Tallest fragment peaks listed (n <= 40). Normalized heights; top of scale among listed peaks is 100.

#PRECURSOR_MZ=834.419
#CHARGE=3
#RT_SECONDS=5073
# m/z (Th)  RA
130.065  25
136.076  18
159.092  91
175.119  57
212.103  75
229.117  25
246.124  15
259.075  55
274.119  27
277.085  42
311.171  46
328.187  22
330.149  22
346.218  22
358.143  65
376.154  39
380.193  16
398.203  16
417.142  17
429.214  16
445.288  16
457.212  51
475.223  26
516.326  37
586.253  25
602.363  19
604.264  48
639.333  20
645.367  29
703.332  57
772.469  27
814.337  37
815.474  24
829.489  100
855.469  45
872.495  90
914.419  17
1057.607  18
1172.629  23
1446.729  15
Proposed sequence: EM(ox)VVEVPNVSWDDIGGLEAVK(carb)R - fairly confident
Modified residues: oxidation on M2 and carbamylation on K21; Chemical formula: C108H173N29O37S; Protein match: Cell division cycle protein 48 (PTSG_01991, F2TZJ8); Organism: Salpingoeca rosetta; Neutral mass: 2500.235 Da; Order not fixed by the main ion series: E1-M2, P7-I14, G16-L17
Fragment assignments: imm W (159.092) | y1 (175.119) | int(PN) (212.103) | int(VE) (229.117) | int(SW-28) (246.124) | b2-18 (259.075) | int(SW) (274.119) | b2 (277.085) | int(VPN) (311.171) | int(VVE) (328.187) | y2 (346.218) | b3-18 (358.143) | b3 (376.154) | int(PNVS) (398.203) | int(WDD) (417.142) | y3 (445.288) | b4-18 (457.212) | b4 (475.223) | y4 (516.326) | b5-18 (586.253) | b5 (604.264) | b6-64 (639.333) | y5 (645.367) | b6 (703.332) | y7 (815.474) | y8-17 (855.469) | y8 (872.495)

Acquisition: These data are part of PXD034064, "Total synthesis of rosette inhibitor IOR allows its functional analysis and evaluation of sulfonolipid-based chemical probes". Proteins were proteolysed with trypsin.